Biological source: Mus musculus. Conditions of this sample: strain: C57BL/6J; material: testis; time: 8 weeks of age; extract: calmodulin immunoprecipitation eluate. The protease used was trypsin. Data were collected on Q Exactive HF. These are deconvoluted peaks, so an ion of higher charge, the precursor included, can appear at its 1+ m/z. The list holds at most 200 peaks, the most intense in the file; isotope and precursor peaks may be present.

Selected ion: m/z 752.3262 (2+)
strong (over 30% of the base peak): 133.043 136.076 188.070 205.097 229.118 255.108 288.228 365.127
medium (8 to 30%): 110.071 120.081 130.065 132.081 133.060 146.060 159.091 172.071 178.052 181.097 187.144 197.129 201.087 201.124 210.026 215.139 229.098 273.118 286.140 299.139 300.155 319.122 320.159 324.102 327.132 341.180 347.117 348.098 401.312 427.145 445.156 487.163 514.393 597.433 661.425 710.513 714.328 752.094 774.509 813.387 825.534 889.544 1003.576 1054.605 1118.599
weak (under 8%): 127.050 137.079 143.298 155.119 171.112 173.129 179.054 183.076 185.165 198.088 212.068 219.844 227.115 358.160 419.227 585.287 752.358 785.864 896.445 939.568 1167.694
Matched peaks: immonium C(cam) at 133.043, immonium Y at 136.076, immonium Y+i at 137.079, immonium W at 159.091, a2 at 201.124, y1 at 205.097, b2 at 229.118, DLG internal at 286.140, b3 at 300.155, GVY internal at 320.159, y2-H2O at 347.117, EDL internal at 358.160, y2 at 365.127, EAED internal at 445.156, YYC[Carbamidomethyl] internal at 487.163, b7 at 714.328
Putative IDs:
1. VEAEDLGVYYC[Carbamidomethyl]W	secure, 99%
Chemical formula: C69H94N14O22S | Theoretical neutral mass: 1502.6388 Da | Share of listed intensity explained: 35% | Bonds covered: 5 of 11 | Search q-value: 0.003 | Cleavage: one end was not made by the enzyme